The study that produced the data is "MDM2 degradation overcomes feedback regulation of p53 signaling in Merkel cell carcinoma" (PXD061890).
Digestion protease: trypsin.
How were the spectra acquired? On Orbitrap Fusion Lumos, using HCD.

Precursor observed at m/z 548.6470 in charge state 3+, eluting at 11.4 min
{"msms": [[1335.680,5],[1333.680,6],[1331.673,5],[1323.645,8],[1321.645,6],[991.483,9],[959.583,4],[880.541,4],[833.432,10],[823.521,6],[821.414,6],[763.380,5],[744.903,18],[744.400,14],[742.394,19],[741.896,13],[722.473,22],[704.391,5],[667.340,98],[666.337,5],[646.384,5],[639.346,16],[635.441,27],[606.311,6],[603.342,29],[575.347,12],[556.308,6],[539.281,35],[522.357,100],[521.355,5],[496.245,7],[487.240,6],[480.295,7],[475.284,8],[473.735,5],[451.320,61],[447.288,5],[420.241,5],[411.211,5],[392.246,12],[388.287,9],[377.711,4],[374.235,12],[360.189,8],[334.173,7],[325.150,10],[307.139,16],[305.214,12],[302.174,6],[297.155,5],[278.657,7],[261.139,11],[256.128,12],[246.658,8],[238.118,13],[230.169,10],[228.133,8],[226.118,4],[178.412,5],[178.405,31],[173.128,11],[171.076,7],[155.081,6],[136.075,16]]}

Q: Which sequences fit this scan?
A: {"(+304.21)-SM(+15.99)QPGTSLAK(+304.21)": "99%"}

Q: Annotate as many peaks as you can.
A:
155.081: int. PG
226.118: int. QP
238.118: int. PGT-H2O
256.128: int. PGT
305.214: cleaved tag
392.246: b1
451.320: y1
475.284: b2-CH4SO
480.295: y7-H2O^2
522.357: y2
539.281: b2
603.342: b3-CH4SO
635.441: y3
639.346: a3
667.340: b3
722.473: y4
821.414: b5
823.521: y5
880.541: y6
959.583: y7-H2O
991.483: b7-H2O

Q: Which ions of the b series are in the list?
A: b1, b2, b3 and b5.

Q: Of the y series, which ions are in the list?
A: y1, y2, y3, y4, y5 and y6.

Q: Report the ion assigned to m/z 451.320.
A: m/z 451.320 is identified as y1, representing the last residue (K), charge 1+.